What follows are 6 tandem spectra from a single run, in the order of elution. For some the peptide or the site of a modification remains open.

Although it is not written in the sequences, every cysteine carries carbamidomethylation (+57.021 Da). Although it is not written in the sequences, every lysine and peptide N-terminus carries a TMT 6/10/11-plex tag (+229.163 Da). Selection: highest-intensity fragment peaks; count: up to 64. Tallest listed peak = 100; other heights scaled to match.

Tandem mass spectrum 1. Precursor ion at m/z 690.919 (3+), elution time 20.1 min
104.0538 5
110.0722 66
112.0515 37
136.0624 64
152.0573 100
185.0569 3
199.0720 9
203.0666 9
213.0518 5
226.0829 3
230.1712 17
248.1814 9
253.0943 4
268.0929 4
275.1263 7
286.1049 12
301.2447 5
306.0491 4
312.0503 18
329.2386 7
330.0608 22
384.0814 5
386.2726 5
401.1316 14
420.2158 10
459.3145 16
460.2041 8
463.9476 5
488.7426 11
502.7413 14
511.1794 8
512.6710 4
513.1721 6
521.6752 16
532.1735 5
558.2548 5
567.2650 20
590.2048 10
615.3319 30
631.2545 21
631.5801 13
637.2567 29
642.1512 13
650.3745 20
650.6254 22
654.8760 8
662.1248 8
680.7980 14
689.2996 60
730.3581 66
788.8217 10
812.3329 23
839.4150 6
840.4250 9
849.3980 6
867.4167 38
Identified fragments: 329.2386 is b1+ +V, 615.3319 is b4+ +NGD, 730.3581 is b5+ +D, 867.4167 is b6+ +H, 502.7413 is b7++ +H, 567.2650 is b8++ +E, 689.2996 is b10++ +ED, 812.3329 is b12++ +MD, 203.0666 is y2-H3PO4+, 384.0814 is y3-CH4SO+, 558.2548 is b8-H2O++, 301.2447 is a1+, 511.1794 is internal HEED, 104.0538 is Imm-M, 110.0722 is Imm-H, 230.1712 is whole tag
Top hit: VNGDDHHEEDMDM[Oxidation]S[Phospho]D (fairly confident, 85%); else VNGDDHHEEDM[Oxidation]DMS[Phospho]D (doubtful, 5%)
The peaks do not settle the modification site.

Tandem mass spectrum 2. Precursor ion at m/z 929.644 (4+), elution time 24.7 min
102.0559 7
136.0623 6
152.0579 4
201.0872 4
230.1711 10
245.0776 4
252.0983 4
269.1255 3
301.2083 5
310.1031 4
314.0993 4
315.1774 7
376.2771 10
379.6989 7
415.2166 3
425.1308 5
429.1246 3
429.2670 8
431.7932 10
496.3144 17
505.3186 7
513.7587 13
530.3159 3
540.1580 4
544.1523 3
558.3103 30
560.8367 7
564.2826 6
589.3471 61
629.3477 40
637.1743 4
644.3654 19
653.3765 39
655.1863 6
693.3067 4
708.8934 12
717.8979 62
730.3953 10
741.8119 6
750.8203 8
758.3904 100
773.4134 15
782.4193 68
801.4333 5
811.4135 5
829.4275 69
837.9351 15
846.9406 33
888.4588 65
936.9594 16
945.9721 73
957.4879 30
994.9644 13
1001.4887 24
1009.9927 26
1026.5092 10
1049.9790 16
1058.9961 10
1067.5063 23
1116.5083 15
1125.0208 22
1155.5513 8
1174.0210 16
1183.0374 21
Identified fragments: 376.2771 is y1+ +K, 505.3186 is y2+ +E, 431.7932 is y3++ +K, 496.3144 is y4++ +E, 560.8367 is y5++ +E, 589.3471 is y6++ +G, 653.3765 is y7++ +Q, 717.8979 is y8++ +E, 782.4193 is y9++ +E, 846.9406 is y10++ +E, 994.9644 is y12++ +DT[Phospho], 301.2083 is b1+ +A, 429.2670 is b2+ +Q, 558.3103 is b3+ +E, 629.3477 is b4+ +A, 758.3904 is b5+ +E, 829.4275 is b6+ +A, 957.4879 is b7+ +Q, 644.3654 is y7-H2O++, 708.8934 is y8-H2O++, 773.4134 is y9-H2O++, 837.9351 is y10-H2O++, 888.4588 is y11-H3PO4++, 945.9721 is y12-H3PO4++, 1183.0374 is y16-H3PO4++, 811.4135 is b6-H2O+, 1026.5092 is b8-H3PO4+, 1155.5513 is b9-H3PO4+, 530.3159 is a3+, 730.3953 is a5+, 801.4333 is a6+, 201.0872 is internal EA, 245.0776 is internal ED, 102.0559 is Imm-E, 230.1711 is whole tag
Top hit: AQEAEAQS[Phospho]EDDDEDT[Phospho]EEEQGEEKEK (confident, 99%)

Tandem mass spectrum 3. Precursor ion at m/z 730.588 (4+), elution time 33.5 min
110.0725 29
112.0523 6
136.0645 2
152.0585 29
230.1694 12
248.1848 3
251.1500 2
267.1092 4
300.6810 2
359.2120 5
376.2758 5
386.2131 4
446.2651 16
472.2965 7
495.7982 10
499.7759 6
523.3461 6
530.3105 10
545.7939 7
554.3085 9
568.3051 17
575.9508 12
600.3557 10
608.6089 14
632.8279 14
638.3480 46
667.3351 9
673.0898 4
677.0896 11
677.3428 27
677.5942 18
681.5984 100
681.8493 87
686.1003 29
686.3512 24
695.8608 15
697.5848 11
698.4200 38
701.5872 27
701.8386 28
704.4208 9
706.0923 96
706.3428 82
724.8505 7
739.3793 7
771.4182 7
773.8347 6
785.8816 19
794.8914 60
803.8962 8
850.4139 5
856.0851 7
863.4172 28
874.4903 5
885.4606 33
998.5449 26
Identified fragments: 376.2758 is y1+ +K, 523.3461 is y2+ +F, 446.2651 is y5++ +PRD, 495.7982 is y6++ +V, 359.2120 is b1+ +E, 472.2965 is b2+ +I, 600.3557 is b3+ +Q, 771.4182 is b5+ +NG, 885.4606 is b6+ +N, 998.5449 is b7+ +L, 568.3051 is b8++ +H, 632.8279 is b9++ +E, 773.8347 is b11++ +S[Phospho]D, 874.4903 is y5-NH3+, 530.3105 is y7-H3PO4++, 638.3480 is y9-H3PO4++, 695.8608 is y10-H3PO4++, 667.3351 is b10-H3PO4++, 724.8505 is b11-H3PO4++, 706.0923 is p-H3PO4++++, 110.0725 is Imm-H, 230.1694 is whole tag, 706.3428 is p-H3PO4++++ iso1
Top hit: EIQNGNLHES[Phospho]DSES[Phospho]VPRDFK (fairly confident, 95%); else EIQNGNLHES[Phospho]DS[Phospho]ESVPRDFK (doubtful, 5%)
The peaks do not settle the modification site.

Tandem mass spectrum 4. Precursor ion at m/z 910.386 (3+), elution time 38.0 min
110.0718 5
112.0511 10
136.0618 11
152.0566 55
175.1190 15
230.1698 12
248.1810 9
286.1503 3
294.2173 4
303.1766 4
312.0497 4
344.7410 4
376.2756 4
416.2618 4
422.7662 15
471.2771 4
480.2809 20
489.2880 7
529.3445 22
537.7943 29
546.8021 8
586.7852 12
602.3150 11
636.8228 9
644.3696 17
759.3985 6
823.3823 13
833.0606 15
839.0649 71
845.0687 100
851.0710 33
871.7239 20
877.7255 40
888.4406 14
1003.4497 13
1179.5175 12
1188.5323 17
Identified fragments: 175.1190 is y1+ +R, 303.1766 is y2+ +Q, 416.2618 is y3+ +L, 529.3445 is y4+ +L, 644.3696 is y5+ +D, 759.3985 is y6+ +D, 888.4406 is y7+ +E, 294.2173 is b1++ +K, 344.7410 is b2++ +T, 586.7852 is b6++, 286.1503 is y2-NH3+, 422.7662 is b4-H3PO4++, 480.2809 is b5-H3PO4++, 537.7943 is b6-H3PO4++, 602.3150 is b7-H3PO4++, 877.7255 is p-H3PO4+++, 230.1698 is whole tag
Top hit: KTSS[Phospho]DDES[Phospho]EEDEDDLLQR (leaning, 65%); else KTS[Phospho]SDDES[Phospho]EEDEDDLLQR (doubtful, 30%)
The peaks do not settle the modification site.

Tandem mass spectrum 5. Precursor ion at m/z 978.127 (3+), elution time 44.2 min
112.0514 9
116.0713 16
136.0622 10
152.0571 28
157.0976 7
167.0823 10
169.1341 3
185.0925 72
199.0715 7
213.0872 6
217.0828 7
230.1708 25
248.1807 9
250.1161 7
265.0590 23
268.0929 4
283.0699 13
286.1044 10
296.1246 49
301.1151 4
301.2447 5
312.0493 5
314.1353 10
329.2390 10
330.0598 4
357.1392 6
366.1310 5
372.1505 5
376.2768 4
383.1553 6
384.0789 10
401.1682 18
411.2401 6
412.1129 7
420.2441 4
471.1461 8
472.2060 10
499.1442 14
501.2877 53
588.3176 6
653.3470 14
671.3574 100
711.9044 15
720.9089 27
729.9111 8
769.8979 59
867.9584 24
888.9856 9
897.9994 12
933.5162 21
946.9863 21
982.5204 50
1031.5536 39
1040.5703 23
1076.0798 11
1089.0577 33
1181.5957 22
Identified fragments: 116.0713 is y1+ +P, 283.0699 is y2+ +S[Phospho], 412.1129 is y3+ +E, 499.1442 is y4+ +S, 329.2390 is b1+ +V, 501.2877 is b3+ +GD, 588.3176 is b4+ +S, 769.8979 is b10++, 867.9584 is b12++ +PV, 946.9863 is b14++ +SA, 982.5204 is b15++ +A, 185.0925 is y2-H3PO4+, 265.0590 is y2-H2O+, 314.1353 is y3-H3PO4+, 401.1682 is y4-H3PO4+, 472.2060 is y5-H3PO4+, 671.3574 is b5-H3PO4+, 720.9089 is b10-H3PO4++, 897.9994 is b14-H3PO4++, 933.5162 is b15-H3PO4++, 1040.5703 is b17-H3PO4++, 1076.0798 is b18-H3PO4++, 301.2447 is a1+, 199.0715 is internal SE-H2O, 217.0828 is internal SE, 301.1151 is internal DAN, 372.1505 is internal DANA, 384.0789 is internal DST[Phospho], 230.1708 is whole tag
Top hit: VGDST[Phospho]PVSEKPVSAAVDANASES[Phospho]P (fairly confident, 85%); else VGDSTPVS[Phospho]EKPVSAAVDANASES[Phospho]P (doubtful, 10%)
The peaks do not settle the modification site.

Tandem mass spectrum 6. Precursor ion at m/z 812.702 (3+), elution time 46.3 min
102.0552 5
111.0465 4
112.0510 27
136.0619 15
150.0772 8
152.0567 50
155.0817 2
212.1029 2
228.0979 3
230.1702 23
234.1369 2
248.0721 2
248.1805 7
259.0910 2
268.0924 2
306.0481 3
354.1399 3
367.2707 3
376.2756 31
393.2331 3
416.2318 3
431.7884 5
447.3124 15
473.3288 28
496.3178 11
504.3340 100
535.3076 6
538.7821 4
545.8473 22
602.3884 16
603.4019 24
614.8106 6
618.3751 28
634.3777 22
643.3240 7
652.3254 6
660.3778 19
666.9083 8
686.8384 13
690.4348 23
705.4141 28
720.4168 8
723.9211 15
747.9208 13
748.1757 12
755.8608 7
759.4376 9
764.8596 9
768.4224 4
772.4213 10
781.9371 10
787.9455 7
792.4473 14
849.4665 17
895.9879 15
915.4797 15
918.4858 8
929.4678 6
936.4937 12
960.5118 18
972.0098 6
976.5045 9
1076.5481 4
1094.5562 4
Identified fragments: 376.2756 is y1+ +K, 447.3124 is y2+ +A, 504.3340 is y3+ +G, 603.4019 is y4+ +V, 690.4348 is y5+ +S, 535.3076 is b3+ +FTG, 634.3777 is b4+ +V, 705.4141 is b5+ +A, 792.4473 is b6+ +S, 849.4665 is b7+ +G, 936.4937 is b8+ +S, 976.5045 is y8-H3PO4+, 918.4858 is b8-H2O+, 1076.5481 is b10-H3PO4+, 230.1702 is whole tag
Top hit: FTGVASGST[Phospho]GSTGS[Phospho]CSVGAK (doubtful, 25%); else FTGVASGSTGS[Phospho]TGS[Phospho]CSVGAK (doubtful, 25%); else FTGVASGSTGST[Phospho]GS[Phospho]CSVGAK (doubtful, 20%); else FTGVASGS[Phospho]TGSTGS[Phospho]CSVGAK (doubtful, 15%)
The peaks do not settle the modification site.

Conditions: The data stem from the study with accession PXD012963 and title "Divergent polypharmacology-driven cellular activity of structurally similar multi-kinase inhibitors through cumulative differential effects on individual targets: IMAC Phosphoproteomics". The specimen is from Homo sapiens. Sample conditions: strain: NCI-H1155; material: cells; health: lung cancer cell line; dose: 1 µM; time: 3 h; extract: IMAC phosphopeptide enrichment; tmt channels: DMSO vehicle, foretinib, cabozantinib (duplicates each). Proteins were digested with trypsin. Instrument of acquisition: Q Exactive.